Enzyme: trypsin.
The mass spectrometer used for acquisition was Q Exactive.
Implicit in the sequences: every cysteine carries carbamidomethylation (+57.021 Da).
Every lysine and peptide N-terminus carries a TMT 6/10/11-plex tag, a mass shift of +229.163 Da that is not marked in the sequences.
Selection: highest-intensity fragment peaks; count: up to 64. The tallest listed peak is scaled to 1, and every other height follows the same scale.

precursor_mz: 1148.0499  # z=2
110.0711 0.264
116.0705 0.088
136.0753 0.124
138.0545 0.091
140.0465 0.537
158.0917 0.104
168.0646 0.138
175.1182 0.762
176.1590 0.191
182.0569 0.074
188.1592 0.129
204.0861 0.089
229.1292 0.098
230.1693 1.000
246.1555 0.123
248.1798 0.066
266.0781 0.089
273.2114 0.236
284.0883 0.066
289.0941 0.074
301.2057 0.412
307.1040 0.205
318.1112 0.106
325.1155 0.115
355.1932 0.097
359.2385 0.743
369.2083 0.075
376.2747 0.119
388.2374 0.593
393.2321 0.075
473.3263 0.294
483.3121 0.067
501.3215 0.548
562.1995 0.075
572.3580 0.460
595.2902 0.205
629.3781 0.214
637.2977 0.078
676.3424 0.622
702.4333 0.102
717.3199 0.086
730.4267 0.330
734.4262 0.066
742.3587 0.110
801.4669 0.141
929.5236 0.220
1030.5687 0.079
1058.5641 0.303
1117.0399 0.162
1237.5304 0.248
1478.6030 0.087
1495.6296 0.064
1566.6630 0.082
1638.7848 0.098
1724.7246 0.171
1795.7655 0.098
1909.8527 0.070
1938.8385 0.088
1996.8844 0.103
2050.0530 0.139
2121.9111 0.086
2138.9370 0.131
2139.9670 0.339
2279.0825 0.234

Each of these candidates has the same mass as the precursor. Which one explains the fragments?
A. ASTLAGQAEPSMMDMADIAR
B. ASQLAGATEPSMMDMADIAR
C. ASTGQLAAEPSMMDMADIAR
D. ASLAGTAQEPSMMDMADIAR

D = ASLAGTAQEPSMMDMADIAR.

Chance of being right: 0.99
Peak annotations:
y1-NH3: 158.0917
y1: 175.1182
y2-NH3: 229.1292
cleaved tag: 230.1693
y2: 246.1555
a1: 273.2114
b1: 301.2057
internal DMA: 318.1112
y3: 359.2385
b2: 388.2374
a3: 473.3263
b3-H2O: 483.3121
b3: 501.3215
internal PSMMD: 562.1995
b4: 572.3580
b5: 629.3781
y6: 676.3424
a6: 702.4333
b6: 730.4267
b7: 801.4669
b8: 929.5236
a9: 1030.5687
b9: 1058.5641
y11: 1237.5304